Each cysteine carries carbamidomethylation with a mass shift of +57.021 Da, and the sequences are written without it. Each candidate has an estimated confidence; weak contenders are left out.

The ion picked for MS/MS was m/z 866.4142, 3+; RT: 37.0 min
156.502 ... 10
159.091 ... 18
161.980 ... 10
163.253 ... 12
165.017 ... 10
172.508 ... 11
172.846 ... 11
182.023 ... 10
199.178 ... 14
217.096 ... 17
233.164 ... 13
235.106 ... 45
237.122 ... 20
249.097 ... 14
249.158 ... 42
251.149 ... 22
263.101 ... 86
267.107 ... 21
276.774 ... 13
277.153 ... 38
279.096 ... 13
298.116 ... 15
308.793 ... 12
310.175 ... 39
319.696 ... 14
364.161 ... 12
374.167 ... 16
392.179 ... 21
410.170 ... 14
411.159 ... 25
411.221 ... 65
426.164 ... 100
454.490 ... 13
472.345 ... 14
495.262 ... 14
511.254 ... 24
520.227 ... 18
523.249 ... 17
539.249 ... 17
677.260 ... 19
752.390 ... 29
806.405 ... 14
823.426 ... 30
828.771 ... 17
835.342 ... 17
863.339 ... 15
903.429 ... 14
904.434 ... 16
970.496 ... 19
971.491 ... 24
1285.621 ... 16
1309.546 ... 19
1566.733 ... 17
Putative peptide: FDYIIIHESGHEWFANNITYK (prob. 99%)
Modifications: none | Chemical formula: C123H169N29O34 | Error: -6.9 ppm | Intensity explained: 61% | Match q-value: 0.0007 | Protein match: Peptidase family M1, membrane alanine aminopeptidase (Fjoh_2868, A5FFX2) | Protein positions: 333-353 | Taxon: Flavobacterium johnsoniae | Measured neutral mass: 2596.221 Da
Peak annotations: {"426.164": "b3", "263.101": "b2", "411.221": "y3", "235.106": "a2", "249.158": "int. YI-CO", "310.175": "y2", "277.153": "int. YI", "823.426": "y7", "752.390": "y6", "411.159": "int. HESG", "511.254": "a4", "251.149": "int. IH", "392.179": "int. DYI", "267.107": "int. HE", "970.496": "y8", "159.091": "imm W", "539.249": "b4", "1566.733": "y13", "1285.621": "y10", "806.405": "y7-NH3", "249.097": "int. HE-H2O", "279.096": "int. DY"}

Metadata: The sample analysed here came from Flavobacterium johnsoniae UW101. Experimental condition: strain: UW101; material: soluble fraction; extract: SDS-PAGE gel bands, trypsin digest. Proteins were subjected to digestion with trypsin. Spectra from Orbitrap Fusion Lumos.